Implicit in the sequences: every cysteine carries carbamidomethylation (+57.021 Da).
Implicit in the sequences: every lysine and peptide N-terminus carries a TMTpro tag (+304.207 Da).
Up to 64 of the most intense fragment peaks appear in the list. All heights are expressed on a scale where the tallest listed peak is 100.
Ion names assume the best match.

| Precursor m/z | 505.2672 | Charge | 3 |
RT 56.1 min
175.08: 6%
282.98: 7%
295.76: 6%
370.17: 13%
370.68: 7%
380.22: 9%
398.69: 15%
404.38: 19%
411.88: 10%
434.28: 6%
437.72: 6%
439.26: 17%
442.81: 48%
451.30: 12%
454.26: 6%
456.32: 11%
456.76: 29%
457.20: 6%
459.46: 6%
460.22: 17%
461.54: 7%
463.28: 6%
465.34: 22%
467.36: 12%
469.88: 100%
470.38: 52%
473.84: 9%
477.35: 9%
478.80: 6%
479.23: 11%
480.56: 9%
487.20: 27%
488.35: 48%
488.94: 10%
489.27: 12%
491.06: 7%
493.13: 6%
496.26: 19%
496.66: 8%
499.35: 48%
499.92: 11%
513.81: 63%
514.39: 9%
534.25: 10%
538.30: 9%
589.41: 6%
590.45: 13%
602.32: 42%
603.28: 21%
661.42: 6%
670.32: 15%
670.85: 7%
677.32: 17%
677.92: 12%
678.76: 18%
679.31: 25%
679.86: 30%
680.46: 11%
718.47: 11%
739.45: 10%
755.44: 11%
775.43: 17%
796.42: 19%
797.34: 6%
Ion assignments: {"175.08": "y1", "439.26": "y3", "602.32": "y4", "739.45": "y5", "370.17": "y5++", "796.42": "y6", "398.69": "y6++", "404.38": "b1", "590.45": "b2", "718.47": "b3", "775.43": "b4", "456.76": "b5++", "538.30": "b6++", "670.32": "b8++", "661.42": "b8-H2O++", "499.35": "parent-H2O+++", "603.28": "y4 13C", "797.34": "y6 13C"}
Assignment: VWQGHYTYR, 99%
Chemical formula: C65[13C]7H101N17[15N]2O17
Calculated mass: 1512.7798 Da
Bonds covered: 7 of 8
Source protein: Glycoamylase-like domain-containing protein (KY5_5195c, A0A291QFH8)
Location: 281-289
Organism: Streptomyces formicae
Residues whose order the peaks leave open: T7-Y8

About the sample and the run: Sample origin: Streptomyces formicae. Sample conditions: material: whole-cell biomass; medium: SFM agar; time: 5 days growth. The protein sample was treated with trypsin for digestion. Fragmentation: CID; instrument: Orbitrap Eclipse. Fragment tolerance: 0.5 m/z.